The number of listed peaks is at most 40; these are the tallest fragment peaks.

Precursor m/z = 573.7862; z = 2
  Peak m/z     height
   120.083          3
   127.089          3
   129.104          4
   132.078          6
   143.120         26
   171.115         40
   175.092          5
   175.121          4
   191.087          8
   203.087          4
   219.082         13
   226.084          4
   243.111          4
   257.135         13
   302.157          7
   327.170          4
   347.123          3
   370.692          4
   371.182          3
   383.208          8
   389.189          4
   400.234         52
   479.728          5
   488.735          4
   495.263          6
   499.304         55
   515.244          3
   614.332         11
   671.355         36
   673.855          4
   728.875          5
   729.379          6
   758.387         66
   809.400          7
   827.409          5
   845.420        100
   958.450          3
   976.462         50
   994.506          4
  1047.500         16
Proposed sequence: VAMSSGDVPGAR
Confidence in the match: firm, 99%
Other possibilities: none
Calculated mass: 1145.5499 Da; Mass error: +6.9 ppm; Intensity explained: 88%; Cleavages seen: 9 of 11; Protein match: Autoimmune regulator (AIRE, O43918); Protein positions: 192-203; Taxon: Homo sapiens; Neutral mass: 1145.558 Da; Residues the ladder does not order: P9-A11
Assignments:
175.121 y1
400.234 y4
499.304 y5
614.332 y6
671.355 y7
758.387 y8
845.420 y9
976.462 y10
488.735 y10 2+
1047.500 y11
171.115 b2
302.157 b3
389.189 b4
383.208 y4-NH3
370.692 y8-H2O 2+
827.409 y9-H2O
958.450 y10-H2O
479.728 y10-H2O 2+
515.244 y11-H2O 2+
371.182 b4-H2O
143.120 a2
175.092 AM-CO internal
191.087 MS-CO internal
203.087 AM internal
219.082 MS internal
347.123 SSGD internal

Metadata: The sample analysed here came from Homo sapiens. Fragment ions were generated by HCD.